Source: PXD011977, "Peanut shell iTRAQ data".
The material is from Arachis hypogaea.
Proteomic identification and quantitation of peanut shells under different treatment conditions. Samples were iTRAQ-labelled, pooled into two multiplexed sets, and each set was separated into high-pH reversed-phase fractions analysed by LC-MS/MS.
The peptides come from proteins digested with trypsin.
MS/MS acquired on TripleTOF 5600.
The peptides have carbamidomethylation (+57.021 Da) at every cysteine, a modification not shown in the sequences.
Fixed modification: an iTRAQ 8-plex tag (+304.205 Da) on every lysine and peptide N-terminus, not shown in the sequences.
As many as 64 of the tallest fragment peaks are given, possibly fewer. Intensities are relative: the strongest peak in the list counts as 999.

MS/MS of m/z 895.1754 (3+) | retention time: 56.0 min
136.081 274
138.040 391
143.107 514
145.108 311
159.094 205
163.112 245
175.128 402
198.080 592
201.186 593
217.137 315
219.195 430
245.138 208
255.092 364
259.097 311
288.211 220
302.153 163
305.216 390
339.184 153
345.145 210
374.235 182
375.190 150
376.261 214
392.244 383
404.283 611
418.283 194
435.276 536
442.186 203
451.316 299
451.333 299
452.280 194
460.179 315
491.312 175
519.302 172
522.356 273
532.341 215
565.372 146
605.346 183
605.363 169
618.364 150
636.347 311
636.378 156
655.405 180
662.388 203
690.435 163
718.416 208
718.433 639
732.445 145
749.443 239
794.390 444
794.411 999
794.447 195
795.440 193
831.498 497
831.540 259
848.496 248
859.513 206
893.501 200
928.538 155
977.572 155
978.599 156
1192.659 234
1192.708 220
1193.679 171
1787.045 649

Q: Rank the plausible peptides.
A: {"VSNIIFVDLPFGTGFSYAK": "secure"}

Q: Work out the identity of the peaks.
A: {"b4": 718.433, "b1": 404.283, "tag ion": 305.216, "y1": 451.316, "y2": 522.356, "b5": 831.540, "b8": 1192.708, "b2": 491.312, "b3": 605.363, "b6": 978.599}

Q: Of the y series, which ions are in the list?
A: y1 and y2.

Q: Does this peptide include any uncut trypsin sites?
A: None were missed.